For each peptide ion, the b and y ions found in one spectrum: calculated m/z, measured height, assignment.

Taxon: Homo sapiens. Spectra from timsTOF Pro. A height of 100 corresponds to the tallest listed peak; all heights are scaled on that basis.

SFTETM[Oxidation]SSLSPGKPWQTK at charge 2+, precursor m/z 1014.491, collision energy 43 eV
1369.630|11 b13,1315.700|29 y12,1228.668|28 y11,1141.636|51 y10,1087.461|11 b10,1028.552|27 y9,1000.429|47 b9,941.520|100 y8,
887.345|61 b8,844.468|53 y7,800.313|24 b7,713.281|46 b6,659.351|77 y5,248.160|93 y2,235.108|64 b2

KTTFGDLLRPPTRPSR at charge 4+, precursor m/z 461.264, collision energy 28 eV
810.458|33 y7,756.426|52 y13++,713.405|37 y6,682.891|43 y12++,654.381|75 y11++,650.314|37 b6,596.867|47 y10++,540.325|100 y9++,
535.287|52 b5,515.305|75 y4,405.733|69 y7++,359.204|61 y3,331.198|67 b3

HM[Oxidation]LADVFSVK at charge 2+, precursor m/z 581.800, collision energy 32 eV
1025.534|98 y9,1016.487|47 b9,917.419|53 b8,878.498|94 y8,765.414|77 y7,683.318|57 b6,584.250|74 b5,579.350|44 y5,
480.282|31 y4,469.223|56 b4,333.213|79 y3,246.181|100 y2

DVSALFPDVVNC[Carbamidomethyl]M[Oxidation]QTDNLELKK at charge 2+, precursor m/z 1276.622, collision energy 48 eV
1509.704|86 y12,944.472|49 b9,845.404|39 b8,744.461|78 y6,633.324|69 b6,517.334|100 y4,486.256|81 b5,373.172|58 b4

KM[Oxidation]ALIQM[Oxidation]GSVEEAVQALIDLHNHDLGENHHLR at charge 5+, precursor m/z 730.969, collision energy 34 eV
1478.700|23 y12,1281.146|11 b23++,1116.075|56 y19++,1091.559|22 b10,1090.539|22 y9,1066.541|25 y18++,1002.512|85 y17++,975.512|12 y8,
916.468|100 b17++,910.451|51 y15++,905.458|12 b8,862.428|41 y7,848.437|20 b7,710.844|22 b13++,701.401|44 b6,676.364|24 y5,
671.324|75 y11++,614.302|45 y10++,573.343|52 b5,546.283|76 b10++,460.259|83 b4,453.233|29 b8++,347.175|63 b3,288.203|25 y2,
281.664|71 y4++

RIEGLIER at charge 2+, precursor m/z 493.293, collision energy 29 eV
829.478|47 y7,811.467|86 b7,716.394|100 y6,682.425|59 b6,587.351|84 y5,569.341|87 b5,530.330|14 y4,456.257|70 b4,
417.246|34 y3,399.235|23 b3,304.162|18 y2,270.192|5 b2

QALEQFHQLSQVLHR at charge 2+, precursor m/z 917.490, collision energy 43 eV
1522.801|57 b13,1409.717|49 b12,1392.750|69 y11,1117.623|100 y9,1095.558|90 b9,982.474|77 b8,980.564|31 y8,854.416|27 b7,
852.505|32 y7,739.421|44 y6,717.357|81 b6,570.288|31 b5,442.230|32 b4,425.262|66 y3